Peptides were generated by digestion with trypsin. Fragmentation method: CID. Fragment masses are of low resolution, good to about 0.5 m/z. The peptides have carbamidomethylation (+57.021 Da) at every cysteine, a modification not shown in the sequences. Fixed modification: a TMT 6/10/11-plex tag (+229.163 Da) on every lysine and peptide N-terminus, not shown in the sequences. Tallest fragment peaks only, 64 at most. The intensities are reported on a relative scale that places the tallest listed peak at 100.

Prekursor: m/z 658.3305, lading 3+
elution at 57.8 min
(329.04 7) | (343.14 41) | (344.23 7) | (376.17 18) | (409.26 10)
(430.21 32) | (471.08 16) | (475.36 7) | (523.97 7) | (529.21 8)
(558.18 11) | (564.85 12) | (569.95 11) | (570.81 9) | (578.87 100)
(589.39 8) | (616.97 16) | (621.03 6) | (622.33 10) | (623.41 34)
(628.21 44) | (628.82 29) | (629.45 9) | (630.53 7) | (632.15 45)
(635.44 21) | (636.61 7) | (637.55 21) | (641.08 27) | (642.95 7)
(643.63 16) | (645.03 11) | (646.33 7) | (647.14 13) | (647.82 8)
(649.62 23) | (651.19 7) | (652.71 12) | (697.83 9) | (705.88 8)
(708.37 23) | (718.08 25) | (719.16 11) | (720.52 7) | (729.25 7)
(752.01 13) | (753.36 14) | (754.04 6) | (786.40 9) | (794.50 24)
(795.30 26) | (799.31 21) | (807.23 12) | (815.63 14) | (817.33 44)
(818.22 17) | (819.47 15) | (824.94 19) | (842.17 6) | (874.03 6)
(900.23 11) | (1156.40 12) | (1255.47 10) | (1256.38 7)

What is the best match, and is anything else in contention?
VPSWEDNVVCSQPAR (very strong, 99%)

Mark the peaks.
- y_3, 343.14
- y_4, 471.08
- y_5, 558.18
- y_6, 718.08
- y_7, 817.33
- y_7++, 409.26
- y_11++, 637.55
- b_1, 329.04
- b_7++, 529.21
- b_8, 1156.40
- b_8++, 578.87
- b_9, 1255.47
- b_9++, 628.21
- b_10++, 708.37
- b_11++, 752.01
- b_14++, 900.23
- b_8-H2O++, 569.95
- y_6 isotope, 719.16
- y_7 isotope, 818.22
- b_9 isotope, 1256.38

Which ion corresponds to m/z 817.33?
m/z 817.33 is y_7: the last 7 residues (VCSQPAR), charge 1+.

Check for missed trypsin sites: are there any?
There are none.